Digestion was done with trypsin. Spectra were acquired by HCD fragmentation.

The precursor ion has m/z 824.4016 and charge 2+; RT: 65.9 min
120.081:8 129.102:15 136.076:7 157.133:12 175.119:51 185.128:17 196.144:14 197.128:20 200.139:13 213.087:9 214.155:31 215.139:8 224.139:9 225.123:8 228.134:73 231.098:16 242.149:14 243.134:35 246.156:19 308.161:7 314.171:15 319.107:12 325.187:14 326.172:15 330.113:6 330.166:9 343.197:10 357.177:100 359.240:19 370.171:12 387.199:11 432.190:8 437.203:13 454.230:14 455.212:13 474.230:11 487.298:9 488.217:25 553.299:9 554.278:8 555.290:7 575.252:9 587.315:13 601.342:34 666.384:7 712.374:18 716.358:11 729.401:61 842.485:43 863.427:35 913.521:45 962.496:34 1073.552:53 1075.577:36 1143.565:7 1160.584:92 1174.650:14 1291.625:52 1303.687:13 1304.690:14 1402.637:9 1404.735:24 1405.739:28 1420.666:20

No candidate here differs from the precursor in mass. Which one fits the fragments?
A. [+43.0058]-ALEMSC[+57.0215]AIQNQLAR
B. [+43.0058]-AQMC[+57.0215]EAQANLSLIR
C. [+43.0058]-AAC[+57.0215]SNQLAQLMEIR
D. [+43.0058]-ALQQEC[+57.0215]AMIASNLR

[+43.0058]-ALEMSC[+57.0215]AIQNQLAR, labeled A.

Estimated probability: 99%
Ion assignments:
* 157.13 = int. AI-28
* 175.12 = y1
* 185.13 = int. AI
* 200.14 = a2
* 214.16 = int. IQ-28
* 215.14 = int. LE-28
* 225.12 = int. LE-18
* 228.13 = b2
* 242.15 = int. IQ
* 243.13 = int. LE
* 246.16 = y2
* 319.11 = int. SC[+57.0215]A
* 357.18 = b3
* 359.24 = y3
* 432.19 = int. SC[+57.0215]AI
* 487.30 = y4
* 488.22 = b4
* 575.25 = b5
* 601.34 = y5
* 712.37 = y6-17
* 729.40 = y6
* 842.49 = y7
* 913.52 = y8
* 1073.55 = y9
* 1143.57 = y10-17
* 1160.58 = y10
* 1291.63 = y11
* 1402.64 = b12
* 1420.67 = y12